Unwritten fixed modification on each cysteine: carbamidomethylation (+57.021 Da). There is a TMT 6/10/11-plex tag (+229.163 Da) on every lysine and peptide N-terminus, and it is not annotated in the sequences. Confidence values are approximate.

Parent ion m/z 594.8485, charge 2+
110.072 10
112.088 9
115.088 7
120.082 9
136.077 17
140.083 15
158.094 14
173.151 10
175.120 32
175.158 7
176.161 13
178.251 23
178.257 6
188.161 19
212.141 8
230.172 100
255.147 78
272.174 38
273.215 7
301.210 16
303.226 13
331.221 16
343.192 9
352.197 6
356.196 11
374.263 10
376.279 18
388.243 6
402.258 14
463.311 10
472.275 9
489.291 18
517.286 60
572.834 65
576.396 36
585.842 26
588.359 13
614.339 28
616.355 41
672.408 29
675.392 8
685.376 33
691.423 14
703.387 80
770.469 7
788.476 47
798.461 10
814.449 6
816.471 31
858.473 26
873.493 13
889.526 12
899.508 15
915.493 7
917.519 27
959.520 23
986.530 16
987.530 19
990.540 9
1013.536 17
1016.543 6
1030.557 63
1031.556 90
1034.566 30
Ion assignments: tag ion at 230.172, b5 at 703.387, y2-NH3 at 255.147, b3 at 517.286, a6 at 788.476, b4 at 616.355, y2 at 272.174, b5-H2O at 685.376, y1 at 175.120, b6 at 816.471, y6 at 672.408, b7 at 917.519, y8 at 858.473, precursor-H2O²⁺ at 585.842, a3 at 489.291, b1 at 331.221, b7-H2O at 899.508, y1-NH3 at 158.094, a1 at 303.226, a4 at 588.359, a7 at 889.526, y3-NH3 at 356.196, b6-H2O at 798.461, R-NH3 immonium at 112.088, a5 at 675.392, b2 at 388.243
Interpretation: TGEVSLTPR
Posterior probability: 0.99
Elemental formula: C48[13C]4H90N13[15N]O17
Calculated mass: 1187.6713 Da
Backbone bonds with an ion: 8 of 8
From protein: ATPase AAA-2 domain protein (Dhaf_0389, B8G1T3)
Protein positions: 74-82
Protein's organism: Desulfitobacterium hafniense
Observed mass: 1187.682 Da
Cleavage: one end was not made by the enzyme

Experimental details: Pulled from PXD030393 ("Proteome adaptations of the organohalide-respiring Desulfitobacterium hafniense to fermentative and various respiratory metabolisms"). Material from Desulfitobacterium hafniense DCB-2 was analysed. The sample: strain: DCB-2; material: cells; extract: OFF-Gel peptide fraction; fraction: 04. Peptides were produced with trypsin as the protease. Acquisition details: instrument Orbitrap Fusion Lumos, fragmentation HCD.